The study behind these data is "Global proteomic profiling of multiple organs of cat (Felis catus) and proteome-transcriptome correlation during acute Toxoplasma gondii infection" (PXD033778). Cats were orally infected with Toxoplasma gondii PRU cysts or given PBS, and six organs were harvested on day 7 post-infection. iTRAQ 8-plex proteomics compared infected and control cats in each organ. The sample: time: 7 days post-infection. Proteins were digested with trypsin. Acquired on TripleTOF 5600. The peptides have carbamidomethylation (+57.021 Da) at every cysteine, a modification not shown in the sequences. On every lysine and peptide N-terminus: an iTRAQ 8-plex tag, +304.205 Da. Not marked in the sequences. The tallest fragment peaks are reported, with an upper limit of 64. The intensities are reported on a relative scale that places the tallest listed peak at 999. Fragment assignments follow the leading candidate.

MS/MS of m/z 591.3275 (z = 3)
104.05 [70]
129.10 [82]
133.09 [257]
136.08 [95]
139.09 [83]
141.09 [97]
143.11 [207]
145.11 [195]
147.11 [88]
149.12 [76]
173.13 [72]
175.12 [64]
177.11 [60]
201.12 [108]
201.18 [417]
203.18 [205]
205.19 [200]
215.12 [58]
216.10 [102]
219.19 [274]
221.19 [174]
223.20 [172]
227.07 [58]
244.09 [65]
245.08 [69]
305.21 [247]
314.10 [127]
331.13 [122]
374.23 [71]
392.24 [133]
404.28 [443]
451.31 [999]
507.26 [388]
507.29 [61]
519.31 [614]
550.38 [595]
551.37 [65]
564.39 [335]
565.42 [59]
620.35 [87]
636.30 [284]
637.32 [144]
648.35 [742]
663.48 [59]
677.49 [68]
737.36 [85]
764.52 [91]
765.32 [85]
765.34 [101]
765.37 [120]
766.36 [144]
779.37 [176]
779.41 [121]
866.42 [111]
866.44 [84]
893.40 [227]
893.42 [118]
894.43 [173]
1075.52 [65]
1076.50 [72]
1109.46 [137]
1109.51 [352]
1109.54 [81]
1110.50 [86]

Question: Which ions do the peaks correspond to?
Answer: {"y1": 451.31, "y2": 550.38, "b1": 404.28, "b2": 519.31, "b3": 648.35, "b5": 866.42, "b7": 1109.51, "a3": 620.35, "imm(M)": 104.05, "intact tag": 305.21}

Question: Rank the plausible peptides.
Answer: VDEMSQDIVK
Probability correct: 0.99

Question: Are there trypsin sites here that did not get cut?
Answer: Missed cleavages: none.

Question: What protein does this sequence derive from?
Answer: Eukaryotic translation initiation factor 3 subunit H (EIF3H, A0ABI7XPR8), residues 250 to 259.

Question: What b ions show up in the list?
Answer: b1, b2, b3, b5 and b7.